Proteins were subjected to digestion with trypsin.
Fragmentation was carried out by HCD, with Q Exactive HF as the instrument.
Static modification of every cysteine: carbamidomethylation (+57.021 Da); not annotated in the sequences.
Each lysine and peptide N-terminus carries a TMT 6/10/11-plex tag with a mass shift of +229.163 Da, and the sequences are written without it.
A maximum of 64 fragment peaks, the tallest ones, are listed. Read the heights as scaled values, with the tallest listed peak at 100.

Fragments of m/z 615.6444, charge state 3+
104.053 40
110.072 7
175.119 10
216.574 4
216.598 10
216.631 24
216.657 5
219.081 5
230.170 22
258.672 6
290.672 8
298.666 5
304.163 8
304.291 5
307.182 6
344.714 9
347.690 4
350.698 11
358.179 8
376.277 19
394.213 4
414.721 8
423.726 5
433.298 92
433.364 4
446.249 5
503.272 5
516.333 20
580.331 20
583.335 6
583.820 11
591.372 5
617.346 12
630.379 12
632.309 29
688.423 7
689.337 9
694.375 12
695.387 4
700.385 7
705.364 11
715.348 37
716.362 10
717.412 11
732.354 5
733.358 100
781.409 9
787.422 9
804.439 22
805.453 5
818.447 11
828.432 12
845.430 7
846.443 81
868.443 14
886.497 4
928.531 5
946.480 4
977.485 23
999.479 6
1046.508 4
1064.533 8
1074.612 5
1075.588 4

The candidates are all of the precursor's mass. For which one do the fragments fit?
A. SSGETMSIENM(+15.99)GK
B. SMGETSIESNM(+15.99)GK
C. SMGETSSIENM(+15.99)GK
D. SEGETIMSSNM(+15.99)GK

Candidate D. The matched b and y ions number 6 for A, 8 for B, 6 for C and 15 for D.

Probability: 99%
Peak identities:
mz,ion
104.053,imm. M
219.081,int MS
230.170,whole tag
258.672,y(3)-CH4SO 2+
290.672,y(3) 2+
347.690,y(4) 2+
376.277,y(1)
433.298,y(2)
446.249,b(2)
503.272,b(3)
516.333,y(3)-CH4SO
580.331,y(3)
630.379,y(4)-CH4SO
632.309,b(4)
694.375,y(4)
705.364,a(5)
715.348,b(5)-H2O
717.412,y(5)-CH4SO
733.358,b(5)
781.409,y(5)
804.439,y(6)-CH4SO
818.447,a(6)
828.432,b(6)-H2O
846.443,b(6)
868.443,y(6)
977.485,b(7)
999.479,y(7)
1046.508,b(8)-H2O